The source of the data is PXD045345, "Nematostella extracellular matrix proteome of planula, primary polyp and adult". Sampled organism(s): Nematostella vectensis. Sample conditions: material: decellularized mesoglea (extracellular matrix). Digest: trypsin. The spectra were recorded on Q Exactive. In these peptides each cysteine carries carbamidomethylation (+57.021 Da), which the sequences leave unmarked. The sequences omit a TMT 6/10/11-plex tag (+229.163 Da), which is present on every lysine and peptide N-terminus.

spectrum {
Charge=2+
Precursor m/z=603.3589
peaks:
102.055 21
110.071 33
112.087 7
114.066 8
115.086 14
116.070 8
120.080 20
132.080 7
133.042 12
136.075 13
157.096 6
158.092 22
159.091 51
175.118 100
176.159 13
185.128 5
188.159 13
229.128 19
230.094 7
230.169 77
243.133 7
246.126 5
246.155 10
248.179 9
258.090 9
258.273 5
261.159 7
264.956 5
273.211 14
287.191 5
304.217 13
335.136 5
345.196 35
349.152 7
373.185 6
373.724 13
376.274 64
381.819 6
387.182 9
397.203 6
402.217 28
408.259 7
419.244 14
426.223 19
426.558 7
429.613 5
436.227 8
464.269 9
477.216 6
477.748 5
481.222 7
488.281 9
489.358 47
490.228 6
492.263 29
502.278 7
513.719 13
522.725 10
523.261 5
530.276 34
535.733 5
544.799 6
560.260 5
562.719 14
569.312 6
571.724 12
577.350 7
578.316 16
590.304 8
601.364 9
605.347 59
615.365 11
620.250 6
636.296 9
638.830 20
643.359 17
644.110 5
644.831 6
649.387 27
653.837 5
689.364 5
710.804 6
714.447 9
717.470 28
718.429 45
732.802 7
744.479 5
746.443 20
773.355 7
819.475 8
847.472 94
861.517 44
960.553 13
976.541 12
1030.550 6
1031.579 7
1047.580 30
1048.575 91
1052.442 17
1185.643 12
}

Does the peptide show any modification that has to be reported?
No.

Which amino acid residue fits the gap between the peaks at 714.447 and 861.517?
The distance between the peaks is 147.070, which fits the residue mass of phenylalanine (F), 147.068.

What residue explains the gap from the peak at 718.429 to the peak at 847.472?
Taking the difference yields 129.043, in agreement with glutamate (E), residue mass 129.043.

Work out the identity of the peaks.
175.12 [y1+]; 246.16 [y2+]; 488.28 [y4+]; 601.36 [y5+]; 714.45 [y6+]; 861.52 [y7+]; 345.20 [b1+]; 492.26 [b2+]; 605.35 [b3+]; 718.43 [b4+]; 847.47 [b5+]; 960.55 [b6+]; 158.09 [y1-NH3+]; 229.13 [y2-NH3+]; 464.27 [a2+]; 577.35 [a3+]; 819.48 [a5+]; 102.06 [immonium E]; 112.09 [immonium R-NH3]; 120.08 [immonium F]; 230.17 [whole tag]

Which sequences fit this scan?
1) DFLIEIAR, 99%

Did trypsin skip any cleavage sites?
Count: 0.